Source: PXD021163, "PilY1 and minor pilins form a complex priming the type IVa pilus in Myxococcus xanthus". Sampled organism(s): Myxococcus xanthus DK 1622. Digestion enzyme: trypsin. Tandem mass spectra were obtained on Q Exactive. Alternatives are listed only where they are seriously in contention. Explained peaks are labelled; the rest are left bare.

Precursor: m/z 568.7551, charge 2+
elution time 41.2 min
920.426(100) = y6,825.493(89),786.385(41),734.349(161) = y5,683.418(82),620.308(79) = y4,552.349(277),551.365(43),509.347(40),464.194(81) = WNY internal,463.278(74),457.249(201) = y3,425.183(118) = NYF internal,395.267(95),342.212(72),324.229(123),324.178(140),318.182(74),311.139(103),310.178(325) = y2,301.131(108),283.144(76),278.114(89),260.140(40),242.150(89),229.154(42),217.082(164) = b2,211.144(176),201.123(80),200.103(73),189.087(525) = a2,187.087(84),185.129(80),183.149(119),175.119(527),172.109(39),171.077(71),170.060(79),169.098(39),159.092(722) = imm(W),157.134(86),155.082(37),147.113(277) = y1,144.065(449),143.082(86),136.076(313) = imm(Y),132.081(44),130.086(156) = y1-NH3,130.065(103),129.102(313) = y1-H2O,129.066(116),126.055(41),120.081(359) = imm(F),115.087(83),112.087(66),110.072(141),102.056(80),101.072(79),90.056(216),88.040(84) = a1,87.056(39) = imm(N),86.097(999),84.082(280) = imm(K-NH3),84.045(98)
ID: DTWNYFYK (99%)
Mods: none
Chemical formula: C56H69N11O15
Explained intensity: 43%
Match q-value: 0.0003
Protein: DUF2914 domain-containing protein (MXAN_0703, Q1DEF2)
Species: Myxococcus xanthus
Observed mass: 1135.496 Da
Residues whose order the peaks leave open: D1-T2